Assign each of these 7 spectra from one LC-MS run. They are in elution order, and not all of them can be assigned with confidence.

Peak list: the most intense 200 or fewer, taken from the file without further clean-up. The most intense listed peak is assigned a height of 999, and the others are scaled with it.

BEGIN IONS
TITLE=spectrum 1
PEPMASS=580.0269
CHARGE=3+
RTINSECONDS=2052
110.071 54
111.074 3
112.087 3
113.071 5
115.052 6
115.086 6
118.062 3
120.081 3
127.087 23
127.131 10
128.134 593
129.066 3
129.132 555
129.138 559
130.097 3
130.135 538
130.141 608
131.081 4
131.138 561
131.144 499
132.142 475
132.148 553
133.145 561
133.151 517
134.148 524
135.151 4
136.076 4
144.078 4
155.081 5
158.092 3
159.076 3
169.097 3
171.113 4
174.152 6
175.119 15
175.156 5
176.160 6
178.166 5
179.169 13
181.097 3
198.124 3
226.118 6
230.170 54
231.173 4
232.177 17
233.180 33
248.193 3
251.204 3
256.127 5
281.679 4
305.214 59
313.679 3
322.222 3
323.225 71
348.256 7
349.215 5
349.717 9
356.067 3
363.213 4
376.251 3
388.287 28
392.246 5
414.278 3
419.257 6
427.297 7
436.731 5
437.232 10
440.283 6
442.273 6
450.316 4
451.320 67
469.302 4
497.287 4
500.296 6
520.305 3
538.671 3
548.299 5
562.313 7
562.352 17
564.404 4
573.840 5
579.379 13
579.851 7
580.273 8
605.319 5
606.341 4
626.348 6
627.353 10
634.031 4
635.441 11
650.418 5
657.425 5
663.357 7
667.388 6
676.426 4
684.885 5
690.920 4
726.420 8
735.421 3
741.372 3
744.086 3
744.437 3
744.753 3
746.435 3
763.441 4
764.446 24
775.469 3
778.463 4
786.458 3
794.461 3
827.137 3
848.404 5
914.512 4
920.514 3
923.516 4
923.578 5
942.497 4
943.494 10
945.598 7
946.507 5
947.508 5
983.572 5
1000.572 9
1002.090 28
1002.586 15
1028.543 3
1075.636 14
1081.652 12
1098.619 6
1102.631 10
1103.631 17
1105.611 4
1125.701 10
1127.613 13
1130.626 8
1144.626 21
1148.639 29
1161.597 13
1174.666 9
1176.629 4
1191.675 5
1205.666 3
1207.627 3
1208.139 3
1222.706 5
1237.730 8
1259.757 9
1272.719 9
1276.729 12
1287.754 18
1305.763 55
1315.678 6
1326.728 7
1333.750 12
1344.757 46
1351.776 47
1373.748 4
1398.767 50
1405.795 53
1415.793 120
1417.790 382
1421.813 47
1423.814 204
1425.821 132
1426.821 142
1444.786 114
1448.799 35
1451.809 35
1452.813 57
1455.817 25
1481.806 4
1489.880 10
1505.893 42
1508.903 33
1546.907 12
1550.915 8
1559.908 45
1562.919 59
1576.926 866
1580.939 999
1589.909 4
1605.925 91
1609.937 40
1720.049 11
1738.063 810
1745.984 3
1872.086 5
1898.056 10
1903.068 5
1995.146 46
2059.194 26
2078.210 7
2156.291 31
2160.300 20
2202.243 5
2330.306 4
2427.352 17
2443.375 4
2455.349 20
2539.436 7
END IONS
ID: no peptide assigned

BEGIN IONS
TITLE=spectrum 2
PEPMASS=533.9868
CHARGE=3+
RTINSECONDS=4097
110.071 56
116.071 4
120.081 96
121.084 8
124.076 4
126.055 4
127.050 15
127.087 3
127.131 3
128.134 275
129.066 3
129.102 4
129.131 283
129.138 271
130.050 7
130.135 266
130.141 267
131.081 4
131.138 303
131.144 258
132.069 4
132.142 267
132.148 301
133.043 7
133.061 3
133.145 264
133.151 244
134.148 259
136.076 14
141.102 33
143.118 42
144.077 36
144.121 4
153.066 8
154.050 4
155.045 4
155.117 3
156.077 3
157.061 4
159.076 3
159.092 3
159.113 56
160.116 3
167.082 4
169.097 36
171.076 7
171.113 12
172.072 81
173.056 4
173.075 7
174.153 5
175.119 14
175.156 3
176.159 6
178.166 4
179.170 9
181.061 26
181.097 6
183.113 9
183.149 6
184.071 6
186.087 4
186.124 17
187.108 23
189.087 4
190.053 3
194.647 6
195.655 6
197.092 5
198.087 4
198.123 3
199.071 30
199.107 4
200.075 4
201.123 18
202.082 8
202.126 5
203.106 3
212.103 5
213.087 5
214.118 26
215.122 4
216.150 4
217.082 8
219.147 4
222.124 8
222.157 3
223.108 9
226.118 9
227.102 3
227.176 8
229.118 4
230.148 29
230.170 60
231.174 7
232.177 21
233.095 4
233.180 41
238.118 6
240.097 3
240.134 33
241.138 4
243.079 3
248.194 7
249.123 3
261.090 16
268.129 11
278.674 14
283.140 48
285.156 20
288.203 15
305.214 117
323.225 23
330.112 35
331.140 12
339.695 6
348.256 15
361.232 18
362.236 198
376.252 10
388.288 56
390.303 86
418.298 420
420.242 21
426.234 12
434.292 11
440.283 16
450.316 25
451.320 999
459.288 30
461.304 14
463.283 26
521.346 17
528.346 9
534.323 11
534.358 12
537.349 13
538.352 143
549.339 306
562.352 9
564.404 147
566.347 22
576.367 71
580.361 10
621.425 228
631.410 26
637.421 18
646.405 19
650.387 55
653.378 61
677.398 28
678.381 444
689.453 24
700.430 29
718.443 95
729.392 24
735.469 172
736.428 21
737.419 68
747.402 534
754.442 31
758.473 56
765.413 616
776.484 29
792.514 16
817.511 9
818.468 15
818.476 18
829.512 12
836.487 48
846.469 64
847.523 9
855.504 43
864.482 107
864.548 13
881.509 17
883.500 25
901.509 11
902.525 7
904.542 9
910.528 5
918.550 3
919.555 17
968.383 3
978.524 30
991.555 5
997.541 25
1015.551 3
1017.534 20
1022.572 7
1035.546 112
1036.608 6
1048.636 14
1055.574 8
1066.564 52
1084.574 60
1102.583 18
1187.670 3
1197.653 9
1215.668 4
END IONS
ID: [TMTpro]-IMESVNGLK[TMTpro] isolated at M+1 (near certain)
Residues the ladder does not order: none
Ion assignments: 451.32 is y1, 765.41 is b4, 747.40 is b4-H2O, 678.38 is b3, 418.30 is b1, 549.34 is b2, 131.14 is tag reporter, 132.15 is tag reporter, 129.13 is tag reporter, 128.13 is tag reporter, 129.14 is tag reporter, 130.14 is tag reporter, 132.14 is tag reporter, 130.14 is tag reporter, 133.15 is tag reporter, 134.15 is tag reporter, 131.14 is tag reporter, 133.15 is tag reporter, 621.43 is y3, 735.47 is y4, 564.40 is y2, 305.21 is tag ion, 1035.55 is b7, 864.48 is b5, 718.44 is y4-NH3, 390.30 is a1, 172.07 is internal NG, 737.42 is a4, 846.47 is b5-H2O, 159.11 is internal SV-CO, 650.39 is a3, 836.49 is a5, 143.12 is internal GL-CO, 169.10 is internal SV-H2O, 144.08 is internal NG-CO, 978.52 is b6, 199.07 is internal ES-H2O, 214.12 is internal VN, 187.11 is internal SV, 285.16 is internal NGL, 1017.53 is b7-H2O, 186.12 is internal VN-CO, 521.35 is a2, 261.09 is internal ME, 171.11 is internal GL, 434.29 is y1-NH3, 817.51 is y5-NH3, 904.54 is y6-NH3, 217.08 is internal ES, 173.08 is internal NG isotope, 200.08 is internal ES-H2O isotope, 233.10 is internal ME-CO, 189.09 is internal ES-CO, 215.12 is internal VN isotope, 144.12 is internal GL-CO isotope, 127.13 is tag reporter, 160.12 is internal SV-CO isotope, 243.08 is internal ME-H2O

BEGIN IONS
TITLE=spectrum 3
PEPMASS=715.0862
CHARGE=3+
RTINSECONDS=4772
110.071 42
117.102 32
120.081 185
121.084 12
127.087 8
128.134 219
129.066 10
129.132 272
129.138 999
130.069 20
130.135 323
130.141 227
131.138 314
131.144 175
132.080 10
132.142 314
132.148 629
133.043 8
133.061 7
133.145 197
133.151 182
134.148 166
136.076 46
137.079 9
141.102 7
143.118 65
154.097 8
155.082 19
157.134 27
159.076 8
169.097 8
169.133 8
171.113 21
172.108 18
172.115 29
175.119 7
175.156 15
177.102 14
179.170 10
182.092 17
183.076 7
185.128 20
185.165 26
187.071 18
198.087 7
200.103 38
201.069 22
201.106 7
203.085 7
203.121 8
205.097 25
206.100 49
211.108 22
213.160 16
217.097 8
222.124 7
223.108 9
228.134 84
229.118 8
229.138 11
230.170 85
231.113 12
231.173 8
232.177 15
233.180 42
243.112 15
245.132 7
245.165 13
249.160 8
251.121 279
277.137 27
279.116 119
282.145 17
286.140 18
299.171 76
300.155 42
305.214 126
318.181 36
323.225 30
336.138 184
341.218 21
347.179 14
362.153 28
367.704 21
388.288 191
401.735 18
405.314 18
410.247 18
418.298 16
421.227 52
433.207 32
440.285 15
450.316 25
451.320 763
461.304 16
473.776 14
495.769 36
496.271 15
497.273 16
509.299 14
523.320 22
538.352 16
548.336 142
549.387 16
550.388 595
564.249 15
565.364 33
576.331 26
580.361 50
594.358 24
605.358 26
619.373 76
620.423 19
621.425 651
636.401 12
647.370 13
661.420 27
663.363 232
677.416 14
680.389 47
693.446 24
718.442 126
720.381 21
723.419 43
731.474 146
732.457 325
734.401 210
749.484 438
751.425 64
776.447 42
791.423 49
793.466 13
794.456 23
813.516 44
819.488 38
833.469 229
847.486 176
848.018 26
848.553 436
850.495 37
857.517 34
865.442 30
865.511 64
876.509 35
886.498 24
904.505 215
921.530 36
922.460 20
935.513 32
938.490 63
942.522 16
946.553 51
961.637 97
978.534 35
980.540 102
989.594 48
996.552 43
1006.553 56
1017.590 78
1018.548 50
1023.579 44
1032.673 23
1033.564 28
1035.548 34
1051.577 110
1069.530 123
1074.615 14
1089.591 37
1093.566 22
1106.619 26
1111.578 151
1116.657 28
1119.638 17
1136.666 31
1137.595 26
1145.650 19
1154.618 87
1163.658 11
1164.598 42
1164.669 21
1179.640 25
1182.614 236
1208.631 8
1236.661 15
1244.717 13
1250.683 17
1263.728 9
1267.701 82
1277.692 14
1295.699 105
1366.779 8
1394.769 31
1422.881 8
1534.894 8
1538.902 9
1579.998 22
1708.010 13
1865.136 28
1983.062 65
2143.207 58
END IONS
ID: MFGIDK[TMTpro]DAIVQAVK[TMTpro] (near certain)
Residues the ladder does not order: M1-F2
Ion assignments: 129.14 is tag reporter, 451.32 is y1, 621.43 is y3, 132.15 is tag reporter, 550.39 is y2, 749.48 is y4, 848.55 is y5, 732.46 is y4-NH3, 130.14 is tag reporter, 131.14 is tag reporter, 132.14 is tag reporter, 251.12 is a2, 129.13 is tag reporter, 1182.61 is b8, 663.36 is internal DK[TMTpro]D, 130.14 is tag reporter, 128.13 is tag reporter, 734.40 is internal DK[TMTpro]DA, 133.15 is tag reporter, 120.08 is Imm-F, 336.14 is b3, 133.15 is tag reporter, 131.14 is tag reporter, 134.15 is tag reporter, 1111.58 is b7, 731.47 is y4-H2O, 548.34 is internal DK[TMTpro], 718.44 is internal GIDK[TMTpro], 305.21 is tag ion, 279.12 is b2, 1295.70 is b9, 961.64 is y6, 1154.62 is a8, 228.13 is internal VQ, 1267.70 is a9, 619.37 is internal K[TMTpro]DA, 299.17 is internal VQA, 143.12 is internal GI-CO, 996.55 is b6, 1164.60 is b8-H2O, 300.16 is internal DAI, 776.45 is internal IDK[TMTpro]D, 200.10 is internal QA, 318.18 is internal FGI, 978.53 is b6-H2O, 433.21 is internal FGID, 1394.77 is b10, 1865.14 is y12, 661.42 is internal IDK[TMTpro], 157.13 is internal AI-CO, 185.17 is internal IV-CO, 848.02 is y10^2+, 205.10 is internal FG, 1032.67 is y7, 1093.57 is b7-H2O, 1580.00 is y9, 171.11 is internal GI, 341.22 is internal IVQ, 185.13 is internal AI, 187.07 is internal DA, 286.14 is internal GID, 172.11 is internal QA-CO, 213.16 is internal IV, 564.25 is b5, 177.10 is internal FG-CO, 1277.69 is b9-H2O, 121.08 is Imm-F isotope, 229.14 is internal VQ isotope, 1366.78 is a10, 159.08 is internal DA-CO, 229.12 is internal ID, 201.11 is internal QA isotope

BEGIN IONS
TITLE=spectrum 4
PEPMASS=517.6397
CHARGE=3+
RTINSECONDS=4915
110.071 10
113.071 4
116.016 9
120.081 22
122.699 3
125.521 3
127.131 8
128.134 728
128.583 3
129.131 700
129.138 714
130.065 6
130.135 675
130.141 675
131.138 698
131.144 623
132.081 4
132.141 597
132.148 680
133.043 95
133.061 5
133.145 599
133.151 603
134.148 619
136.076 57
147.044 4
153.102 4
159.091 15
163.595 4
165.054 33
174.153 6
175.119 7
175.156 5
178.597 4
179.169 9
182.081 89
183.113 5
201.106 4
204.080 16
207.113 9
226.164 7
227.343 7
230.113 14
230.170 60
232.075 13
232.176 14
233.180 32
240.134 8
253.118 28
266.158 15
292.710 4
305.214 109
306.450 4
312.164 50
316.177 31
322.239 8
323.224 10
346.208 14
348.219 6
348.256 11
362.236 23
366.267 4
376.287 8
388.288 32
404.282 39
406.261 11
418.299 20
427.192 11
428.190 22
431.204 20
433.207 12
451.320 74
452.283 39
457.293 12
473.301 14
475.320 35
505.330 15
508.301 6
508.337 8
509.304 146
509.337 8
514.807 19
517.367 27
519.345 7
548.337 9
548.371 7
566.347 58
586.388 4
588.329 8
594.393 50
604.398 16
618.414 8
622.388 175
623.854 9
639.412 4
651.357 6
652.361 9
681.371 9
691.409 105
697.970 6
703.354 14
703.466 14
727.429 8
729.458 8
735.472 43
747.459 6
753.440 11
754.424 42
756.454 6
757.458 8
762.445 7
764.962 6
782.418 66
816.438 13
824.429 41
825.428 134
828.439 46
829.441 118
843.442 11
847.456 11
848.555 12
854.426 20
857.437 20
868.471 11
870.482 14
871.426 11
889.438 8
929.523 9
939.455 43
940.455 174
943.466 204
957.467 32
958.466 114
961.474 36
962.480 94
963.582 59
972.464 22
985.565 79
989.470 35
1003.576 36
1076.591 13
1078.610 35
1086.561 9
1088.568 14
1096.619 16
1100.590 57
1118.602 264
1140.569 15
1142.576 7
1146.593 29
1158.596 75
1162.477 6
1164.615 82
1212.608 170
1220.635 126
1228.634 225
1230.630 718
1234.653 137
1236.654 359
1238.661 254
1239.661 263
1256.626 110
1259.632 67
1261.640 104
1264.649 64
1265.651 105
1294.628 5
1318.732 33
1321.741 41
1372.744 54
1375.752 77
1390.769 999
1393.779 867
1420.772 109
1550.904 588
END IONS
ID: [TMTpro]-GLFIIDDK[TMTpro] with a sodium ion in place of a proton (+21.982 Da); the site is not settled (long shot); alternatively [TMTpro]-GLFLIDDK[TMTpro] plus a sodium ion in place of a proton (+21.982 Da), site not determined (long shot)
Ion assignments for the leading candidate: 128.13 is tag reporter, 129.14 is tag reporter, 129.13 is tag reporter, 131.14 is tag reporter, 132.15 is tag reporter, 130.14 is tag reporter, 130.14 is tag reporter, 131.14 is tag reporter, 134.15 is tag reporter, 133.15 is tag reporter, 133.15 is tag reporter, 132.14 is tag reporter, 1550.90 is parent, 622.39 is b3, 305.21 is tag ion, 985.57 is b6, 451.32 is y1, 566.35 is y2, 1100.59 is b7, 594.39 is a3, 735.47 is b4, 475.32 is b2, 362.24 is b1, 120.08 is Imm-F, 703.35 is y3, 816.44 is y4, 1076.59 is y6, 848.56 is b5, 929.52 is y5, 548.34 is y2-H2O, 127.13 is tag reporter, 226.16 is y1^2+

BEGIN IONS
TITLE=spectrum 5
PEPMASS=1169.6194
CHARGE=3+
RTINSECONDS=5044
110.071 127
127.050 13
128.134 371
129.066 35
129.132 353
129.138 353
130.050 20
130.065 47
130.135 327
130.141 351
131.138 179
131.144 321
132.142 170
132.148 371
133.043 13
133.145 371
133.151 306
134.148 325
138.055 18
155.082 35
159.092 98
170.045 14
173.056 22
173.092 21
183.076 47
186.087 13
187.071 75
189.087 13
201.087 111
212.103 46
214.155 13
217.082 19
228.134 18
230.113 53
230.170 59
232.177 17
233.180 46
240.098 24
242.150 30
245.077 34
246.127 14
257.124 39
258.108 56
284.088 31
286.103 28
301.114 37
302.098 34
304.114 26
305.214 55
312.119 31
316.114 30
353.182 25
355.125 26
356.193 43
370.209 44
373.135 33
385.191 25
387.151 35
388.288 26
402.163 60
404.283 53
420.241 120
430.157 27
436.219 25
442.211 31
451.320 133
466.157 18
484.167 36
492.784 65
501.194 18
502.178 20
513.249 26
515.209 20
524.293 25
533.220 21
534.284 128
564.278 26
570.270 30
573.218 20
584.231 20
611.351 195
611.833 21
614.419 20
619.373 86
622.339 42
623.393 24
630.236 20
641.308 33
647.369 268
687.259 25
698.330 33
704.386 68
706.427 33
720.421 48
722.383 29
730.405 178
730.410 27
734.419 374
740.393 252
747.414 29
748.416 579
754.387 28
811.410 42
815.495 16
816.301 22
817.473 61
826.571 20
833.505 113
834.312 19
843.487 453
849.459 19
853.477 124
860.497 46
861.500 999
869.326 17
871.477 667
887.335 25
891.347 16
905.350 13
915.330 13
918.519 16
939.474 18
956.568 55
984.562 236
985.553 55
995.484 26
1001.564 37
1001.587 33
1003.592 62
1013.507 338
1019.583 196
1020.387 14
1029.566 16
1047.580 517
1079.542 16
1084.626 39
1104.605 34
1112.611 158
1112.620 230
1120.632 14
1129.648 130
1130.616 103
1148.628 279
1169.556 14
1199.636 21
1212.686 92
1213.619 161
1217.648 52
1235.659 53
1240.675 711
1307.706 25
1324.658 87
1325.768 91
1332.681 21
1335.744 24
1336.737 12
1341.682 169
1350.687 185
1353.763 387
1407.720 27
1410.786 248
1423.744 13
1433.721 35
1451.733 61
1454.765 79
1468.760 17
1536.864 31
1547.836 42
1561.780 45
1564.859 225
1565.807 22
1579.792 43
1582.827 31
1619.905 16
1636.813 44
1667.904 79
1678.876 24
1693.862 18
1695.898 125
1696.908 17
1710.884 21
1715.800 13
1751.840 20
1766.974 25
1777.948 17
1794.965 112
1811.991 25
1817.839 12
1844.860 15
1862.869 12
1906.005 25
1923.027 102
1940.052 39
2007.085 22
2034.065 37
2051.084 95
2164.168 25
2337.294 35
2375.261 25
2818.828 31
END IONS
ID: [TMTpro]-GMQIHIQQIGPGMVQQIQTVC[Carbamidomethyl]IEC[Carbamidomethyl]K[TMTpro] isolated at M+2 (near certain)
Residues the ladder does not order: G1-I4, P11-G12, T19-V20
Ion assignments: 1240.68 is b8, 871.48 is b5, 843.49 is a5, 1353.76 is b9, 734.42 is b4, 132.15 is tag reporter, 133.15 is tag reporter, 128.13 is tag reporter, 129.13 is tag reporter, 129.14 is tag reporter, 130.14 is tag reporter, 1013.51 is y5, 130.14 is tag reporter, 134.15 is tag reporter, 131.14 is tag reporter, 133.15 is tag reporter, 740.39 is y3, 1410.79 is b10, 984.56 is b6, 1112.62 is b7, 1564.86 is b12, 611.35 is y2, 131.14 is tag reporter, 132.14 is tag reporter, 1341.68 is y8, 1213.62 is y7, 451.32 is y1, 110.07 is Imm-H, 1695.90 is b13, 853.48 is y4, 1794.97 is b14, 1923.03 is b15, 2051.08 is b16, 1212.69 is a8, 1325.77 is a9, 1324.66 is y8-NH3, 1454.77 is y9, 1667.90 is a13, 492.78 is b6^2+, 956.57 is a6, 305.21 is tag ion, 230.11 is internal QT, 212.10 is internal GPG, 370.21 is internal IQQ, 356.19 is internal VQQ, 1547.84 is b12-NH3, 257.12 is internal QQ, 1084.63 is a7, 2034.07 is b16-NH3, 155.08 is internal GP, 641.31 is internal PGMVQQ, 706.43 is a4, 1582.83 is y10, 1536.86 is a12, 242.15 is internal QI, 722.38 is y3-H2O, 513.25 is internal PGMVQ, 1906.01 is b15-NH3, 1766.97 is a14, 385.19 is internal PGMV, 2164.17 is b17, 2375.26 is b19-H2O, 1678.88 is b13-NH3, 1335.74 is b9-H2O, 1565.81 is y10-NH3, 611.83 is b8-H2O^2+, 1710.88 is y11, 228.13 is internal VQ, 1693.86 is y11-NH3, 1696.91 is b13 isotope, 1777.95 is b14-NH3, 214.16 is internal QI-CO, 133.04 is Imm-C(cam), 1336.74 is b9-H2O isotope

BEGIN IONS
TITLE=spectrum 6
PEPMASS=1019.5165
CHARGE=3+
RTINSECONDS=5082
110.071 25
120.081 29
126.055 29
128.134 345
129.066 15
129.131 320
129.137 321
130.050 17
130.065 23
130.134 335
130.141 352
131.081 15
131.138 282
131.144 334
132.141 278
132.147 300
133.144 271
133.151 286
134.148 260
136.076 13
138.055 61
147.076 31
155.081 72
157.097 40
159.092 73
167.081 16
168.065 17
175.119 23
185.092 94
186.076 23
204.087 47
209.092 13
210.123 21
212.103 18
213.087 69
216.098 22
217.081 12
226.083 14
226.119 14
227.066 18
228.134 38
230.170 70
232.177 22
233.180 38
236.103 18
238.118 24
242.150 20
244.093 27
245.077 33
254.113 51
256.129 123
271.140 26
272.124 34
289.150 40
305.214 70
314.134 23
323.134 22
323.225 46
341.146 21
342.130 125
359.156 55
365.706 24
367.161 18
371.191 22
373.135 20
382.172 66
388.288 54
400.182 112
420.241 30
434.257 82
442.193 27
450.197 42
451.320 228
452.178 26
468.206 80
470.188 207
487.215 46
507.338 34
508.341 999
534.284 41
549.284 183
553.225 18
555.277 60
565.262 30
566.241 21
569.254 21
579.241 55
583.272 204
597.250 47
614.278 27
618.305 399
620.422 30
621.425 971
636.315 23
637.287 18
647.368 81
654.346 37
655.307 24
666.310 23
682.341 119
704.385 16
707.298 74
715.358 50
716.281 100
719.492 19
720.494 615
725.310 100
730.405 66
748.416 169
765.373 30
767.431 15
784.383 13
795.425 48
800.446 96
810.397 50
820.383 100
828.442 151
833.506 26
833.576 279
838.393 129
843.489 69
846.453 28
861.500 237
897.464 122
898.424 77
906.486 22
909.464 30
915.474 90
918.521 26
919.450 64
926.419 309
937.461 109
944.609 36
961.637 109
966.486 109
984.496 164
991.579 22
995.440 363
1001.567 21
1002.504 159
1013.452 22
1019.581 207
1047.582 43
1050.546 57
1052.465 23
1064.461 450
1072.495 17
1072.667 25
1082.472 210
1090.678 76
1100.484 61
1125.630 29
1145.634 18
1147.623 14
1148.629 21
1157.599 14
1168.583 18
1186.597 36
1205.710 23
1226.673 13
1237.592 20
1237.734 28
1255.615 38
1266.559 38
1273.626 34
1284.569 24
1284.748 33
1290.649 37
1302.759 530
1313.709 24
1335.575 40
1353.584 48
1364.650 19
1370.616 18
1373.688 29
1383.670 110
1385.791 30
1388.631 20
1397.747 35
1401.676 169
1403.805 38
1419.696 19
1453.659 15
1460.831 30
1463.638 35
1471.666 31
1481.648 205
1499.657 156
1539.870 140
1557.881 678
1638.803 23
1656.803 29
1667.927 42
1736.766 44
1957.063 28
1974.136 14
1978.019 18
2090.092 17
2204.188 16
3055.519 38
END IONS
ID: [TMTpro]-EDS[Phospho]PLSSPSSQPGTPDEQLVLGK[TMTpro] (near certain)
Residues the ladder does not order: P4-L5, P8-S9, S10-Q11
Ion assignments: 508.34 is y2, 621.43 is y3, 1557.88 is y12, 720.49 is y4, 1302.76 is y9, 618.31 is b3-H3PO4, 995.44 is b6-H2O, 130.14 is tag reporter, 128.13 is tag reporter, 130.13 is tag reporter, 131.14 is tag reporter, 129.14 is tag reporter, 129.13 is tag reporter, 926.42 is b5, 132.15 is tag reporter, 133.15 is tag reporter, 131.14 is tag reporter, 833.58 is y5, 132.14 is tag reporter, 133.14 is tag reporter, 134.15 is tag reporter, 451.32 is y1, 1082.47 is b7-H2O, 470.19 is internal PDEQ, 1481.65 is b11-H2O, 583.27 is internal PDEQL, 549.28 is b2, 1401.68 is b11-H3PO4, 1002.50 is b7-H3PO4, 1499.66 is b11, 828.44 is b5-H3PO4, 1539.87 is y12-H2O, 342.13 is internal PDE, 256.13 is internal PGT, 682.34 is internal PDEQLV, 400.18 is internal PSSQ, 961.64 is y6, 716.28 is b3, 185.09 is internal SP, 915.47 is b6-H3PO4, 434.26 is b1, 468.21 is internal PGTPD, 898.42 is a5, 1090.68 is y7, 155.08 is internal PG, 305.21 is tag ion, 213.09 is internal PD, 1100.48 is b7, 359.16 is internal SSPS, 254.11 is internal SSP-H2O, 715.36 is b4-H3PO4, 1353.58 is b10-H2O, 597.25 is internal PGTPDE, 1736.77 is b14-H2O, 1667.93 is y13-H2O, 157.10 is internal SP-CO, 1403.81 is y10, 1266.56 is b9-H2O, 944.61 is y6-NH3, 1186.60 is b9-H3PO4, 1273.63 is b10-H3PO4, 272.12 is internal SSP, 245.08 is internal DE, 1284.75 is y9-H2O, 1471.67 is a11, 1385.79 is y10-H2O, 1460.83 is y11, 1656.80 is b14-H3PO4, 1957.06 is y16, 1072.67 is y7-H2O, 1284.57 is b9, 238.12 is internal PGT-H2O, 1205.71 is y8, 314.13 is internal TPD, 1013.45 is b6, 371.19 is internal EQL, 216.10 is internal SQ, 242.15 is internal QL, 373.14 is internal DEQ, 227.07 is internal DE-H2O, 1072.50 is a7, 167.08 is internal SP-H2O, 226.12 is internal QP, 217.08 is internal DE-CO

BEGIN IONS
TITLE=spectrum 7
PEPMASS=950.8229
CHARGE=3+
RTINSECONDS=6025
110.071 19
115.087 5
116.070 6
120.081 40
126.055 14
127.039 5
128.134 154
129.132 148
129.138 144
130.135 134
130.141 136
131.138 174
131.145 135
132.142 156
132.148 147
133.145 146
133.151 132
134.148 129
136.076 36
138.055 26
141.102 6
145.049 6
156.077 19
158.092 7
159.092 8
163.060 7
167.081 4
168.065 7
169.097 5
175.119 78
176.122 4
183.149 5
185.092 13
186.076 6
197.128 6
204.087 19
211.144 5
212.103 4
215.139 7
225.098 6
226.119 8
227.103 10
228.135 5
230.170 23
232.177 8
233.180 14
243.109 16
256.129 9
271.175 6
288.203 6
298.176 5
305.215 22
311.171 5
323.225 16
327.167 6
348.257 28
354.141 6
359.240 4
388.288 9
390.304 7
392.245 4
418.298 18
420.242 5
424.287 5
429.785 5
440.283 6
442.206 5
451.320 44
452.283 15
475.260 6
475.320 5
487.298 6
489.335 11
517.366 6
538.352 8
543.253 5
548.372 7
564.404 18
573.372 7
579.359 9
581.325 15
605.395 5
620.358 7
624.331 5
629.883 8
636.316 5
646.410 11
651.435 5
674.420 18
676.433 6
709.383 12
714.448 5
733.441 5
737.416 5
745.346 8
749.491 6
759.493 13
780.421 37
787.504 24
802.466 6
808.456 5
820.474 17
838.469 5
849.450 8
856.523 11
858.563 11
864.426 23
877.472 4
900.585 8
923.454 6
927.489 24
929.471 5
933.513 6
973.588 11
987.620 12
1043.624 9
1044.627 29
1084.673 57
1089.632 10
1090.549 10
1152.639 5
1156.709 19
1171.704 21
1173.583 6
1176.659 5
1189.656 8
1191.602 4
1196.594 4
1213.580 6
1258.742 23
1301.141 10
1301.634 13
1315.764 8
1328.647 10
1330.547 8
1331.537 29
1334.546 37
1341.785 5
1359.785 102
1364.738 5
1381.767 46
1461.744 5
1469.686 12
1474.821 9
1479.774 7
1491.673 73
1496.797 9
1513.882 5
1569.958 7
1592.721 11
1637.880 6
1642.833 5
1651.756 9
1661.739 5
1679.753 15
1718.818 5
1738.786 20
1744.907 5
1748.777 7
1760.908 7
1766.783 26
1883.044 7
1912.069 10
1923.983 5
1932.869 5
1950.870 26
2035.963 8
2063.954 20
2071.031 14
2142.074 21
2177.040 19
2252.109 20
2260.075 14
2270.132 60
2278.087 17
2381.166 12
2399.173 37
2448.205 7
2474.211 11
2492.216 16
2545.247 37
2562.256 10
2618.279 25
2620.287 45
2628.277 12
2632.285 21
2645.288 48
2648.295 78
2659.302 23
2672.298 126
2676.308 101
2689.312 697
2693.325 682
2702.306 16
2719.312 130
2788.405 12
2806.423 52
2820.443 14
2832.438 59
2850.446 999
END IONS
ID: [TMTpro]-FEQAFYTYDTSSPSILTLTAIR with a sodium ion in place of a proton (+21.982 Da); the site is not settled (very likely)
Ion assignments: 2850.45 is parent, 131.14 is tag reporter, 132.14 is tag reporter, 128.13 is tag reporter, 129.13 is tag reporter, 132.15 is tag reporter, 133.15 is tag reporter, 129.14 is tag reporter, 130.14 is tag reporter, 131.15 is tag reporter, 130.14 is tag reporter, 133.15 is tag reporter, 134.15 is tag reporter, 1359.79 is y13, 175.12 is y1, 1491.67 is b9, 2270.13 is y20, 1084.67 is y10, 120.08 is Imm-F, 780.42 is b4, 2399.17 is y21, 2545.25 is b20-H2O, 136.08 is Imm-Y, 1766.78 is b12, 1950.87 is b14, 927.49 is b5, 787.50 is y7, 2659.30 is b21-NH3, 1258.74 is y12, 305.22 is tag ion, 2142.07 is y19, 1171.70 is y11, 2063.95 is b15, 2252.11 is y20-H2O, 1738.79 is a12, 2177.04 is b16, 674.42 is y6, 2278.09 is b17, 2492.22 is b19, 581.33 is b2, 452.28 is b1, 1679.75 is b11, 2071.03 is y18, 2260.08 is b17-H2O, 987.62 is y9, 709.38 is b3, 2381.17 is y21-H2O, 1592.72 is b10, 2474.21 is b19-H2O, 1090.55 is b6, 1651.76 is a11, 1496.80 is y14, 900.59 is y8, 2035.96 is a15, 1479.77 is y14-NH3, 1760.91 is y16, 573.37 is y5, 1748.78 is b12-H2O, 158.09 is y1-NH3, 1173.58 is b7-H2O, 271.18 is y2-NH3, 288.20 is y2, 1341.79 is y13-H2O, 1661.74 is b11-H2O, 424.29 is a1, 1932.87 is b14-H2O, 1923.98 is y17, 1642.83 is y15-NH3, 298.18 is internal PSI, 359.24 is y3, 176.12 is y1 isotope, 1191.60 is b7

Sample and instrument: Organism(s): Rattus norvegicus. Sample details: material: hippocampus; time: aged (70 weeks old at start); tmt mix: ethanol gavage and water gavage rats; fraction: 11. Proteolysis was carried out with trypsin. Spectrometer: Q Exactive HF.